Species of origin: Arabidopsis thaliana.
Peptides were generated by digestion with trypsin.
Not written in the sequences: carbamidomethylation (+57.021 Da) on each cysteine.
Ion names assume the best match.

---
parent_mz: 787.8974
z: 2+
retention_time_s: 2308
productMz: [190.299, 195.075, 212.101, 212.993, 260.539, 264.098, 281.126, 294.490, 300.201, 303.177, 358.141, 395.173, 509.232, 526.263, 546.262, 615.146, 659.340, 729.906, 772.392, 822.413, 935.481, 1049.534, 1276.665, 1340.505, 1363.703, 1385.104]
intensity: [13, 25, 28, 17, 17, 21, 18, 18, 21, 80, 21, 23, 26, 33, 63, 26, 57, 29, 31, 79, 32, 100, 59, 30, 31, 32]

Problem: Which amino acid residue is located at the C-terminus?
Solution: Arginine, symbol R.

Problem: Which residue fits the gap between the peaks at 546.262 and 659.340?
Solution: The distance between the peaks is 113.078, which fits the residue mass of leucine or isoleucine (L/I), 113.084.

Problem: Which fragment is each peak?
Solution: 303.18 (y2); 546.26 (y4); 659.34 (y5); 822.41 (y6); 935.48 (y7); 1049.53 (y8); 1276.67 (y10); 1363.70 (y11); 212.10 (b2); 526.26 (b5); 195.08 (b2-NH3); 281.13 (b3-H2O); 395.17 (b4-H2O); 509.23 (b5-NH3)

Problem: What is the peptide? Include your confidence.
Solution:
#1 NPSNLNLYLQDQR | 0.99

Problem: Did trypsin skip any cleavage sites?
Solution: Missed sites: 0.

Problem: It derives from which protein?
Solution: Hsp70-Hsp90 organizing protein 2 (HOP2, Q5XEP2), residues 166 to 178 (shared; other genes: 2).

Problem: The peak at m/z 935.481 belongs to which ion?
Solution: m/z 935.481 = y7; the last 7 residues (LYLQDQR), charge 1+.

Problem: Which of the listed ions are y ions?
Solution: y2, y4, y5, y6, y7, y8, y10 and y11.